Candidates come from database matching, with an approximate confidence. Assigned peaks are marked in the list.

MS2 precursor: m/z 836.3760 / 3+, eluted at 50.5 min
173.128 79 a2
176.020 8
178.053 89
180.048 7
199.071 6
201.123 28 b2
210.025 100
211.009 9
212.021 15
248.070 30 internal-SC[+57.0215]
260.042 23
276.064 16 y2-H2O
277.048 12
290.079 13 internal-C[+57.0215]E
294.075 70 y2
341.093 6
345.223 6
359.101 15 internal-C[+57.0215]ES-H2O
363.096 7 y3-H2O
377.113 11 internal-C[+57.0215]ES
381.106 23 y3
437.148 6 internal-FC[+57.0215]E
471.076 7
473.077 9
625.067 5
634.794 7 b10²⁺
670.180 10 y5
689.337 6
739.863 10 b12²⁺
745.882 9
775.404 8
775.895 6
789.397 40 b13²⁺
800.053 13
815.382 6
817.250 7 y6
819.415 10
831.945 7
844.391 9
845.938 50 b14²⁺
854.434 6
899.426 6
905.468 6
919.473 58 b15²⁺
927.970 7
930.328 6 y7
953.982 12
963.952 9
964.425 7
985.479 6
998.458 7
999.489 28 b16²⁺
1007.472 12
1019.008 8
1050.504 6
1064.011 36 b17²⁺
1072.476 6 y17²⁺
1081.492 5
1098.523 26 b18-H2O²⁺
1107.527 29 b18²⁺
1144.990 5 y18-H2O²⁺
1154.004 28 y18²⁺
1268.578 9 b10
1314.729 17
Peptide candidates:
1) TVYC[+57.0215]NVHKHEPLVLFC[+57.0215]ESC[+57.0215]D (prob. 0.99)
Precursor mass error: -0.7 ppm
Matched intensity: 57%
Bonds covered: 10 of 19
Source protein: Transcription intermediary factor 1-beta (TRIM28, Q13263)
Protein positions: 206-225
Observed mass: 2506.106 Da
Peptide ends: one end was not made by the enzyme
Residues the ladder does not order: T1-V2, C4-E10, P11-L12, C19-D20

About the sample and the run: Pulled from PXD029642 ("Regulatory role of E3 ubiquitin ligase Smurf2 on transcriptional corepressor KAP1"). The sample was sourced from Homo sapiens. Sample details: strain: HEK293T; material: cells; genotype: FLAG-KAP1 overexpression. Proteins were cut into peptides with trypsin. Setup: Q Exactive, HCD.